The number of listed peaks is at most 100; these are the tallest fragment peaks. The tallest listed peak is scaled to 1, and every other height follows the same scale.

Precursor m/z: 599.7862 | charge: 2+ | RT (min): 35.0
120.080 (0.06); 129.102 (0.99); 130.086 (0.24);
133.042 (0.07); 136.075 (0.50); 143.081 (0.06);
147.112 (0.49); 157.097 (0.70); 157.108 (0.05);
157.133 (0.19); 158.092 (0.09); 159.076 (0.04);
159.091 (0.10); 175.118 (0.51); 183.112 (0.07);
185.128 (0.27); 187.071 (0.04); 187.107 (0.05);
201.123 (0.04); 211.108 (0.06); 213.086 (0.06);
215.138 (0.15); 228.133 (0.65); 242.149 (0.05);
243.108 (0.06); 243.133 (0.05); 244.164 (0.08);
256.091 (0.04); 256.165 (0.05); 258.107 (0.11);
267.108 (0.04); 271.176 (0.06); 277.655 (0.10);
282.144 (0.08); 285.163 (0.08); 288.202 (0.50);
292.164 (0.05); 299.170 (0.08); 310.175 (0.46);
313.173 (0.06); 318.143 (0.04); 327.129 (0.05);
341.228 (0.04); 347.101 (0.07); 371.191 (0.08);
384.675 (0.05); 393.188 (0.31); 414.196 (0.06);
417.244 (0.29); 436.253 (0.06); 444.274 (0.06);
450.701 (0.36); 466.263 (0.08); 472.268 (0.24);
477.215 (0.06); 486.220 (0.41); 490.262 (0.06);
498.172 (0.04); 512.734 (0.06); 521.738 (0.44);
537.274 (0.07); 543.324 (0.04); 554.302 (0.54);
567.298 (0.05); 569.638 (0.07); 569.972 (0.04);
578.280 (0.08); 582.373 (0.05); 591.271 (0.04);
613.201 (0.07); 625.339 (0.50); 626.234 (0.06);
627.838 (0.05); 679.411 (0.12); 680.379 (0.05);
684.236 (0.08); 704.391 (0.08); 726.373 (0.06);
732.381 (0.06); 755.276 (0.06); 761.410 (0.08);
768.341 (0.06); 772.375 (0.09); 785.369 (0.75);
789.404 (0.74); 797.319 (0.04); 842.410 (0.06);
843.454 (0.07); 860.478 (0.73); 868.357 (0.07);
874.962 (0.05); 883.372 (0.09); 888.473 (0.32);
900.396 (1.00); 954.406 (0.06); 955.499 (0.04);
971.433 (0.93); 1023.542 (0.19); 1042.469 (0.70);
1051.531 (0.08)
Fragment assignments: 175.118 (y(1) +R); 288.202 (y(2) +L); 417.244 (y(3) +E); 554.302 (y(4) +H); 625.339 (y(5) +A); 313.173 (y(5)++); 785.369 (y(6) +C[Carbamidomethyl]); 393.188 (y(6)++); 900.396 (y(7) +D); 450.701 (y(7)++); 971.433 (y(8) +A); 486.220 (y(8)++); 1042.469 (y(9) +A); 521.738 (y(9)++); 157.097 (b(1) +[Carbamyl]-L); 228.133 (b(2) +A); 299.170 (b(3) +A); 414.196 (b(4) +D); 157.108 (y(1)-H2O); 158.092 (y(1)-NH3); 537.274 (y(4)-NH3); 768.341 (y(6)-NH3); 384.675 (y(6)-NH3++); 883.372 (y(7)-NH3); 954.406 (y(8)-NH3); 477.215 (y(8)-H2O++); 129.102 (a(1)); 271.176 (a(3)); 591.271 (parent-NH3++); 143.081 (internal AA); 159.076 (internal AD-CO); 187.071 (internal AD); 215.138 (internal EL-CO); 243.133 (internal EL); 258.107 (internal AAD); 267.108 (internal HE); 347.101 (internal ADC[Carbamidomethyl]); 498.172 (internal C[Carbamidomethyl]AHE); 133.042 (Imm-C(cam))
Peptide call: [Carbamyl]-LAADC[Carbamidomethyl]AHELR
Assignment confidence: 99%
Modified residues: carbamylation on the N-terminus and carbamidomethylation on C5 | Error: +1.5 ppm | Share of listed intensity explained: 60% | Backbone bonds with an ion: 9 of 9 | Protein: Dehydrogenase/reductase SDR family member 1 (DHRS1, Q96LJ7) | Residues: 173-182 | Organism: Homo sapiens | Measured neutral mass: 1197.558 Da | Residues the ladder does not order: none

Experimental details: Sample organism: Homo sapiens. Recorded for this sample: clinical group: histologically normal; time: adult; material: CD4+ T cells; extract: basic reversed-phase peptide fractionation; method: basic reversed-phase fractionation, LTQ Orbitrap Elite; fraction: 24. Protease for the digest: trypsin. Tandem mass spectra were obtained by HCD.